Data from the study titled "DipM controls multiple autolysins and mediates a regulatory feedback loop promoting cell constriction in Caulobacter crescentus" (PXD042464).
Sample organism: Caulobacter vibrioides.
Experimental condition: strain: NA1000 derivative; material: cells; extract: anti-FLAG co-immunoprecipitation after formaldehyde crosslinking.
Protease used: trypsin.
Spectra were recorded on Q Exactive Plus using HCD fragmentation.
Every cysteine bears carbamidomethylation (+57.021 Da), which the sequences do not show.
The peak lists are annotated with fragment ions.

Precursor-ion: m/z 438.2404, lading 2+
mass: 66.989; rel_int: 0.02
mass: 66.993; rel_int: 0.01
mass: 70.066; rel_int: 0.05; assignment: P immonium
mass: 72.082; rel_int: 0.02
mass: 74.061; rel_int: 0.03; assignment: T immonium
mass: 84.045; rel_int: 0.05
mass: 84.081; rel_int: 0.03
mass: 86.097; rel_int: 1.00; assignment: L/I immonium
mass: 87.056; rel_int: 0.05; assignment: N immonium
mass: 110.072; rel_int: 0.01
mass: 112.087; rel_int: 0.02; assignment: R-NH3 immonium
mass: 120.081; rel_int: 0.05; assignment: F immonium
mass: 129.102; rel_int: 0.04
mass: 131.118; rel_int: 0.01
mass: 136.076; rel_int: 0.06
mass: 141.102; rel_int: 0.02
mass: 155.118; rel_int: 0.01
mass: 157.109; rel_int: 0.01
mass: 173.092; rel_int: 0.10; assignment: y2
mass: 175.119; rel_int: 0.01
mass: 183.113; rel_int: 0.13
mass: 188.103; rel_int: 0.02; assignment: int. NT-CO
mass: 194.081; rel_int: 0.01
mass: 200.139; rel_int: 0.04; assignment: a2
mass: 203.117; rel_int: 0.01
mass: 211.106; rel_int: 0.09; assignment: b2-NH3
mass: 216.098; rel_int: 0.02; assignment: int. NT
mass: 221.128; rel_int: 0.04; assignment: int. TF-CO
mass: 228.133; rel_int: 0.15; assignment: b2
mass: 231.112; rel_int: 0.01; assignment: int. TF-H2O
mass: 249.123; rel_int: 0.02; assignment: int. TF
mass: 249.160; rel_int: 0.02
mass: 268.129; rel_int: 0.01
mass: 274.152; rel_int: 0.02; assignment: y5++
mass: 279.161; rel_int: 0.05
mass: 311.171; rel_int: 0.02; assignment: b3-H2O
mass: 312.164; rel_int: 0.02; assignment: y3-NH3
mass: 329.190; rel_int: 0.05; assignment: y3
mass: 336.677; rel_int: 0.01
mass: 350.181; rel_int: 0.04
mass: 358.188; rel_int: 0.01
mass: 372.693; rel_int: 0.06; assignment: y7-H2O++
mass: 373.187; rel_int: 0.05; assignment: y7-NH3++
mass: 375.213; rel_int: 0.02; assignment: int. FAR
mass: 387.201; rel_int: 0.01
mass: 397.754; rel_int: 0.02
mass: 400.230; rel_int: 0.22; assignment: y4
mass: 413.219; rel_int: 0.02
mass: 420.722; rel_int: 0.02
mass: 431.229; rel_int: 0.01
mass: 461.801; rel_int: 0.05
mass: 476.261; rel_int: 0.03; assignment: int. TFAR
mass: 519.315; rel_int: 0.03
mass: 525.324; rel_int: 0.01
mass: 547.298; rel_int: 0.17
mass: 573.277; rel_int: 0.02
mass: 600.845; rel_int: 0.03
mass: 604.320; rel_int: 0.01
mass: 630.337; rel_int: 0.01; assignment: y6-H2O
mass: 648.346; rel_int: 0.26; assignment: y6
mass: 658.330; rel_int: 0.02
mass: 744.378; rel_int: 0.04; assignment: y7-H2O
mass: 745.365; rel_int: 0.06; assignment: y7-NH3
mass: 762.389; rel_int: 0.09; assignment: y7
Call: LNTFARPG
Conf.: very strong
Chemical formula: C39H62N12O11 | Precursor error: +0.2 ppm | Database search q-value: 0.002 | Protein: Chemoreceptor McpA (mcpA, Q00986) | Position in protein: 630-637